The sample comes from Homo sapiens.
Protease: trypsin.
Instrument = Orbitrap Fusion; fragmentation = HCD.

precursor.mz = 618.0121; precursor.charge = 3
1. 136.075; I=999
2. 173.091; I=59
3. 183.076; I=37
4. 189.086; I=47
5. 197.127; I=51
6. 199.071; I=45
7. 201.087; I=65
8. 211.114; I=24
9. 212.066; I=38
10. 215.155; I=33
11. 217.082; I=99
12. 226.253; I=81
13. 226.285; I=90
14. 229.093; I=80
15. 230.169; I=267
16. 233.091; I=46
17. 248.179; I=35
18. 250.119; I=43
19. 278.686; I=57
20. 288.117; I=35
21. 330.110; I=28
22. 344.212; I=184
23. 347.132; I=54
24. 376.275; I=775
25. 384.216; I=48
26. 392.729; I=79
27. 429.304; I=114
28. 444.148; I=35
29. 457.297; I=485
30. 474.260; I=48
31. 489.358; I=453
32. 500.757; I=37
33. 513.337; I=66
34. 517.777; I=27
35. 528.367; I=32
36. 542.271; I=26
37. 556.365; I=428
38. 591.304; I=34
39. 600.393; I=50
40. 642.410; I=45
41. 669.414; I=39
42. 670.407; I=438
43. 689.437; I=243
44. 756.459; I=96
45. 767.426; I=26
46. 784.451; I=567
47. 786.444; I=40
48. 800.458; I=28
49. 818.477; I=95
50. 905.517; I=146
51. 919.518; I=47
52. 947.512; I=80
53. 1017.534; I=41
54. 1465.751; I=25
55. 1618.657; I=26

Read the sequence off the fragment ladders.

Since the precursor at m/z 618.0121 has charge 3+, its neutral mass is 1851.014 Da.

Start at 19.018 (water plus a proton) and follow the y series from the C-terminus:
y1 376.275: +357.257 = K(+229.16)
y2 489.358: +113.083 = L/I
y4 689.437: +200.079 = possibly A + E (order not shown)
y5 818.477: +129.040 = E
y6 905.517: +87.040 = S
Remaining mass between the last y ion and MH+: 946.50 = an unread stretch

b ladder from the N-terminus, baseline proton = 1.007:
b1 344.212: +343.205 = N with the terminal +229.16
b2 457.297: +113.085 = L/I
b3 556.365: +99.068 = V
b4 670.407: +114.042 = N
b5 784.451: +114.044 = N
b6 947.512: +163.061 = Y

From these steps alone: (+229.16)-NLVNNYSE(200.079 Da)LK(+229.16). Read L as L or I.

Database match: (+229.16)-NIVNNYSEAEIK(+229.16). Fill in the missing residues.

200.079: AE, 200.080 by calculation
Calculated mass 1851.014 Da; observed 1851.014 Da.

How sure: firm, 99%
Fragment assignments: Imm-Y = 136.075; EA-CO internal = 173.091; EA-H2O internal = 183.076; SE-CO internal = 189.086; SE-H2O internal = 199.071; EA internal = 201.087; SE internal = 217.082; NN internal = 229.093; intact tag = 230.169; SEA internal = 288.117; b1 = 344.212; y1 = 376.275; a2 = 429.304; b2 = 457.297; y2 = 489.358; a3 = 528.367; b3 = 556.365; y3-H2O = 600.393; a4 = 642.410; b4 = 670.407; y4 = 689.437; a5 = 756.459; b5-NH3 = 767.426; b5 = 784.451; y5 = 818.477; y6 = 905.517; a6 = 919.518; b6 = 947.512